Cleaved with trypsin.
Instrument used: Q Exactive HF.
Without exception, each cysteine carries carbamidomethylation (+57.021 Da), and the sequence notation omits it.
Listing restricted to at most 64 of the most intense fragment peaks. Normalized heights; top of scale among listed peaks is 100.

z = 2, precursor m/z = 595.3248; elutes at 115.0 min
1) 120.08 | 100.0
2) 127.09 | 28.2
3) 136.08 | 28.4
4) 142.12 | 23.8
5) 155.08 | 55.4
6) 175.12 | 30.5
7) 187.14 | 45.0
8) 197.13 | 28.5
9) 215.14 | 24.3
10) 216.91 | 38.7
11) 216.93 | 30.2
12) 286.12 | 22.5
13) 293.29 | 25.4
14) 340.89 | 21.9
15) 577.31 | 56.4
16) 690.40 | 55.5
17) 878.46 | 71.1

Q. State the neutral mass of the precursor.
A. Neutral mass = 2 × (m/z − 1.00728) = 1188.635 Da.

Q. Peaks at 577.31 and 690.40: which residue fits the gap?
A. Delta = 113.09; match: leucine or isoleucine (L/I) (residue mass 113.08).

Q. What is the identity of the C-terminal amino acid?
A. R, arginine.

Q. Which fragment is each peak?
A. y1+ = 175.12, y5+ = 577.31, y6+ = 690.40, y8+ = 878.46, b2+ = 215.14, b2-H2O+ = 197.13, a2+ = 187.14, internal PG-CO = 127.09, internal PG = 155.08, internal PGM = 286.12

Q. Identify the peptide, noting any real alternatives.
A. ITPGMLMASLR
Confidence: high
Alternative assignments: n/a

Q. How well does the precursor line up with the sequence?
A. The mass error is -0.7 ppm, as the calculated m/z is 595.3252.